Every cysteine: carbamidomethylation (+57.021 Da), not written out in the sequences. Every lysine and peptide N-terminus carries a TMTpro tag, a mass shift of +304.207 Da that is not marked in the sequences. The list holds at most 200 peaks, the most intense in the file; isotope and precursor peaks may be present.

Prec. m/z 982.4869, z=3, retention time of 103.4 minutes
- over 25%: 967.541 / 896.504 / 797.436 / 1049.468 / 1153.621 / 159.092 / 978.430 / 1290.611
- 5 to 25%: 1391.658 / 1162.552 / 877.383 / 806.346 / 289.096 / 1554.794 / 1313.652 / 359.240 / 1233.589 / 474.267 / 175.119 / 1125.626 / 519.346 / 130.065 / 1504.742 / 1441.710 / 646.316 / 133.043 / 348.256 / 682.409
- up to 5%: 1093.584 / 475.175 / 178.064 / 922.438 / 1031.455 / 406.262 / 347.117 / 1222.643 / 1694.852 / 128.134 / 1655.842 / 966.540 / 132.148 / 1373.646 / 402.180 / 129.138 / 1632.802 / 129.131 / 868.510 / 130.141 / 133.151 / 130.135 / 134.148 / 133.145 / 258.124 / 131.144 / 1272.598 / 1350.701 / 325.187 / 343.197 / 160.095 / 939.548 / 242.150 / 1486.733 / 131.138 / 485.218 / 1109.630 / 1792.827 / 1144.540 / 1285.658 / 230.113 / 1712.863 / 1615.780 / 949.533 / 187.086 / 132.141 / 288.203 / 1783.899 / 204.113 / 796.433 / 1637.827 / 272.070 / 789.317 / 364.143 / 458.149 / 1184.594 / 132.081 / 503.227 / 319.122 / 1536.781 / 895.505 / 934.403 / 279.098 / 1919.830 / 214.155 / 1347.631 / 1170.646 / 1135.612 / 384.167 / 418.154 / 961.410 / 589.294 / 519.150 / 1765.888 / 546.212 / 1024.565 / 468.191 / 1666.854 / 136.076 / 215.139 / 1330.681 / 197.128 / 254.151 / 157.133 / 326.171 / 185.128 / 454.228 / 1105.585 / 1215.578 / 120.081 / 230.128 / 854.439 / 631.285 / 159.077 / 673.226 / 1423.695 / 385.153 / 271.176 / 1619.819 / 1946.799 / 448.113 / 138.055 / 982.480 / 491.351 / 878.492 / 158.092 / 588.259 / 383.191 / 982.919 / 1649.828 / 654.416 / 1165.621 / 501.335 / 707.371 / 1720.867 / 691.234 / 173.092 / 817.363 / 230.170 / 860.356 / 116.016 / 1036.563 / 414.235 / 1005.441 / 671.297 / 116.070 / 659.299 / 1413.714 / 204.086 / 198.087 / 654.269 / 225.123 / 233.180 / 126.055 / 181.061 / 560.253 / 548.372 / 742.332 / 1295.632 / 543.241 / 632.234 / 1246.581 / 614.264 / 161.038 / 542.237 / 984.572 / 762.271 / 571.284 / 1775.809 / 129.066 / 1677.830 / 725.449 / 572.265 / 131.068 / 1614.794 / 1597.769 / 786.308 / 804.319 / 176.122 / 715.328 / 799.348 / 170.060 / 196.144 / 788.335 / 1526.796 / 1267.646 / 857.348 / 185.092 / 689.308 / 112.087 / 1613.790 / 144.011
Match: TIYDVAWCQLTGALATACGDDAIR - 99%
Modifications: only the fixed ones
Precursor error: +0.2 ppm
Cleavages seen: 23 of 23
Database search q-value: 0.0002
Protein: Probable cytosolic iron-sulfur protein assembly protein CIAO1 (Ciao1, Q5M7T1)
Taxon: Rattus norvegicus
Assigned peaks:
  175.119 y1
  288.203 y2
  359.240 y3
  474.267 y4
  589.294 y5
  646.316 y6
  806.346 y7
  877.383 y8
  978.430 y9
  1049.468 y10
  1162.552 y11
  1233.589 y12
  1290.611 y13
  1391.658 y14
  1504.742 y15
  1632.802 y16
  1792.827 y17
  406.262 b1
  519.346 b2
  682.409 b3
  797.436 b4
  896.504 b5
  967.541 b6
  1153.621 b7
  1313.652 b8
  1441.710 b9
  1554.794 b10
  1655.842 b11
  1712.863 b12
  1783.899 b13
  158.092 y1-NH3
  271.176 y2-NH3
  571.284 y5-H2O
  572.265 y5-NH3
  788.335 y7-H2O
  789.317 y7-NH3
  860.356 y8-NH3
  961.410 y9-NH3
  1031.455 y10-H2O
  1144.540 y11-H2O
  1215.578 y12-H2O
  1272.598 y13-H2O
  1373.646 y14-H2O
  1486.733 y15-H2O
  1614.794 y16-H2O
  1615.780 y16-NH3
  1775.809 y17-NH3
  501.335 b2-H2O
  878.492 b5-H2O
  949.533 b6-H2O
  1135.612 b7-H2O
  1295.632 b8-H2O
  1423.695 b9-H2O
  1536.781 b10-H2O
  1637.827 b11-H2O
  1694.852 b12-H2O
  1765.888 b13-H2O
  491.351 a2
  654.416 a3
  868.510 a5
  939.548 a6
  1125.626 a7
  1285.658 a8
  1413.714 a9
  1526.796 a10
  982.480 p³⁺
  129.066 int. GA
  157.133 int. AL-CO
  159.077 int. TG
  173.092 int. AT
  185.128 int. AL
  197.128 int. LT-H2O
  214.155 int. QL-CO
  215.139 int. LT
  230.113 int. TGA
  230.128 int. AW-CO
  242.150 int. QL
  258.124 int. AW
  279.098 int. YD
  289.096 int. CQ
  319.122 int. WC-CO
  325.187 int. QLT-H2O
  343.197 int. QLT
  347.117 int. WC
  402.180 int. CQL
  418.154 int. AWC
  448.113 int. CGDD
  475.175 int. WCQ
  503.227 int. CQLT
  546.212 int. AWCQ
  588.259 int. WCQL
  112.087 immonium R-NH3
  133.043 immonium C(cam)
  136.076 immonium Y
  159.092 immonium W
  128.134 tag reporter
  129.131 tag reporter
  129.138 tag reporter
  130.135 tag reporter
  130.141 tag reporter
  131.138 tag reporter
  131.144 tag reporter
  132.141 tag reporter
  132.148 tag reporter
  133.145 tag reporter
  133.151 tag reporter
  134.148 tag reporter
  160.095 immonium W isotope
  176.122 y1 isotope

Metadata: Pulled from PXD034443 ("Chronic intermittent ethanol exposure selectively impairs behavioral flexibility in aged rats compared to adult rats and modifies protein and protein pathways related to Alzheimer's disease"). Sample species: Rattus norvegicus. Experimental condition: material: hippocampus; time: aged (70 weeks old at start); tmt mix: ethanol gavage and water gavage rats; fraction: 11. Enzyme: trypsin. Instrument | Q Exactive HF.